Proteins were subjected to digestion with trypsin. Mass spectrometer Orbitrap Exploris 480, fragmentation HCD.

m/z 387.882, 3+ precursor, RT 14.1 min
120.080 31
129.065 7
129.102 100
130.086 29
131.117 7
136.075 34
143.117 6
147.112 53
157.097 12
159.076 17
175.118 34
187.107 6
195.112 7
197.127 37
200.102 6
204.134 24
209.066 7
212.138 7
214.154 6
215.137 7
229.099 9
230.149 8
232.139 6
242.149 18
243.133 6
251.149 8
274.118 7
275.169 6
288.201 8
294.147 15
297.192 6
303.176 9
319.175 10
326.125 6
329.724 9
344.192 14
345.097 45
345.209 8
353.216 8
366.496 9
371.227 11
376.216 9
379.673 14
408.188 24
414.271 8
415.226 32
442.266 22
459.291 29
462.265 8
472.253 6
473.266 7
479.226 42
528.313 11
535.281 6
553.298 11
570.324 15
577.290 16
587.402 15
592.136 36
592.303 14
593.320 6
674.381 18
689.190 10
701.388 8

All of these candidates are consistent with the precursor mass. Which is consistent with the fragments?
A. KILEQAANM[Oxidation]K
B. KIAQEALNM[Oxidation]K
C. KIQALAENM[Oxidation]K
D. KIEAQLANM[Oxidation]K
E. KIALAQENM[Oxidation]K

Option D: KIEAQLANM[Oxidation]K. b and y ions matched to peaks: 4 for A, 5 for B, 3 for C, 8 for D and 3 for E.

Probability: 99%
Peak labels:
147.11 → y1
294.15 → y2
408.19 → y3
479.23 → y4
592.30 → y5
371.23 → b3
442.27 → b4
570.32 → b5
129.10 → y1-H2O
130.09 → y1-NH3
230.15 → y2-CH4SO
344.19 → y3-CH4SO
415.23 → y4-CH4SO
528.31 → y5-CH4SO
353.22 → b3-H2O
553.30 → b5-NH3
414.27 → a4